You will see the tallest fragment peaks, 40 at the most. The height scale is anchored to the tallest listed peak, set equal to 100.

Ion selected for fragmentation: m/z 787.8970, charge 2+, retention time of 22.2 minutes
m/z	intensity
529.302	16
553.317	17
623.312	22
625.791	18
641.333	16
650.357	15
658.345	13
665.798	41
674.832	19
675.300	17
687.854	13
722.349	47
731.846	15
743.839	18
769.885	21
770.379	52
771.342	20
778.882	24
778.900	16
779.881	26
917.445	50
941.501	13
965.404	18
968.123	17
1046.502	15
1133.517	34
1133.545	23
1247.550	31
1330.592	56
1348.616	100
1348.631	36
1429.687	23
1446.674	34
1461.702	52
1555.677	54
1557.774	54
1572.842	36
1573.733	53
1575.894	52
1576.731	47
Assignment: ILTNSEFENDKHK
Conf.: near certain
Modifications: none
Formula: C68H107N19O24
Theoretical neutral mass: 1573.7736 Da
Intensity explained: 44%
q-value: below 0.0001
Peak assignments: 1348.62 y11, 1330.59 y11-H2O, 770.38 y6, 1461.70 y12, 917.45 y7, 722.35 y12-H2O(2+), 665.80 y11-H2O(2+), 1133.52 y9, 1247.55 y10, 778.88 prec-H2O(2+), 529.30 b5, 641.33 y5, 1046.50 y8, 658.35 b6

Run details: Sampled organism(s): Chryseobacterium nematophagum. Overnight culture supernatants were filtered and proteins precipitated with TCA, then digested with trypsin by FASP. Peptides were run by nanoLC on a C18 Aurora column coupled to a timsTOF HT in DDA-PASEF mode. Sample details: material: culture supernatant (secreted proteins); genotype: wild type; time: overnight culture; extract: TCA precipitation. Protease: trypsin. Which instrument? timsTOF HT.